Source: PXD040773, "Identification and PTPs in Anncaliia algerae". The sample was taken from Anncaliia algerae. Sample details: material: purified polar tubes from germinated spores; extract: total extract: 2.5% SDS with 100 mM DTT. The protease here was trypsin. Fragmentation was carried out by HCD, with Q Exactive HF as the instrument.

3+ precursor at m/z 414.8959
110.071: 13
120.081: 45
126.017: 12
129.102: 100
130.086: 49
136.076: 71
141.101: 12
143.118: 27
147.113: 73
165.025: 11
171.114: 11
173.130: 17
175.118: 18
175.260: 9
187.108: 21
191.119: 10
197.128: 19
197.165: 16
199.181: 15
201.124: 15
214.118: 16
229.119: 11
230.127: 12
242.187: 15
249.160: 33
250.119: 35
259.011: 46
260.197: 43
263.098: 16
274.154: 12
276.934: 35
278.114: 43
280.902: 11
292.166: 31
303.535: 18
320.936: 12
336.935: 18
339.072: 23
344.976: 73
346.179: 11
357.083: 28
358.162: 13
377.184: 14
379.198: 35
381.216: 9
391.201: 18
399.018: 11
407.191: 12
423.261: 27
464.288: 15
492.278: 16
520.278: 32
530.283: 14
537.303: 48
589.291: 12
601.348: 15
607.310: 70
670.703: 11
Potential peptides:
* KYSLDVNYIK (high)
Modifications: none | Chemical formula: C58H91N13O17 | Calculated mass: 1241.6656 Da | Precursor error: +0.2 ppm | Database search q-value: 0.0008 | Organism: Anncaliia algerae | Observed mass: 1241.666 Da
Identified fragments: [(129.102, "y1-H2O"), (130.086, "y1-NH3"), (136.076, "imm. Y"), (147.113, "y1"), (242.187, "y2-H2O"), (260.197, "y2"), (274.154, "b2-H2O"), (292.166, "b2"), (377.184, "internal-VNY"), (379.198, "b3"), (391.201, "internal-NYI"), (423.261, "y3"), (464.288, "a4"), (492.278, "b4"), (520.278, "y4-NH3"), (537.303, "y4"), (607.310, "b5")]